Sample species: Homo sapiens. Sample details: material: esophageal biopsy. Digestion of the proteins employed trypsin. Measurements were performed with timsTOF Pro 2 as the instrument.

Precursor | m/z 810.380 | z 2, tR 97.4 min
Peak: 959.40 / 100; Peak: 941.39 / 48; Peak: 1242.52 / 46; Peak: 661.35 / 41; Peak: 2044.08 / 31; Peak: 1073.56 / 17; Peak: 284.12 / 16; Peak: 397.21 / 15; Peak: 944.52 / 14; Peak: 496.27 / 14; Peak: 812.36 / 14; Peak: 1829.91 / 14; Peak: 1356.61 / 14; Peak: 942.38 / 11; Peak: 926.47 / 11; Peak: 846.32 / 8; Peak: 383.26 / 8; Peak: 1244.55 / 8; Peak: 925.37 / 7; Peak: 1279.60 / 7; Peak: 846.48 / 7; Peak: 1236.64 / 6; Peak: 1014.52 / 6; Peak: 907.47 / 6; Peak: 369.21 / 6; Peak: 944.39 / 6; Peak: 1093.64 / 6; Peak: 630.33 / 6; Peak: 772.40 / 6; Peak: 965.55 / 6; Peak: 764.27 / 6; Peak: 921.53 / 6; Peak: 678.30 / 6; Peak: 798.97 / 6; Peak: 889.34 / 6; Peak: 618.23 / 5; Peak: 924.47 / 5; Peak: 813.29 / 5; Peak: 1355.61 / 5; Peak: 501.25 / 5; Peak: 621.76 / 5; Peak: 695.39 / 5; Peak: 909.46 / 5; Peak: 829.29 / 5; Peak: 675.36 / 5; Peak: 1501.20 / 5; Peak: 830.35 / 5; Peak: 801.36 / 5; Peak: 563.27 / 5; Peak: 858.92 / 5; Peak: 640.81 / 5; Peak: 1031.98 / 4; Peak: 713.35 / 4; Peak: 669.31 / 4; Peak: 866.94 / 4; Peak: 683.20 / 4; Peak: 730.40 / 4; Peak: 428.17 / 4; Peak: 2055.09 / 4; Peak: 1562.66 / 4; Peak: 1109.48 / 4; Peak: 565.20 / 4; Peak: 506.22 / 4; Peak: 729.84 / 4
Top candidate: EGDQTSNNIPADIVF - 0.90
Protein: DnaJ homolog subfamily B member 1 (DNAJB1, P25685)
Location: 223-237
Species: Homo sapiens
Cleavage: one end was not made by the enzyme
What each peak is:
int PAD 284.12
int IPAD 397.21
int PADIV 496.27
b6 618.23
y6 661.35
b8-NH3 829.29
b8 846.32
b9-H2O 941.39
b9-NH3 942.38
b9 959.40
b11-H2O 1109.48
b12 1242.52
b13 1355.61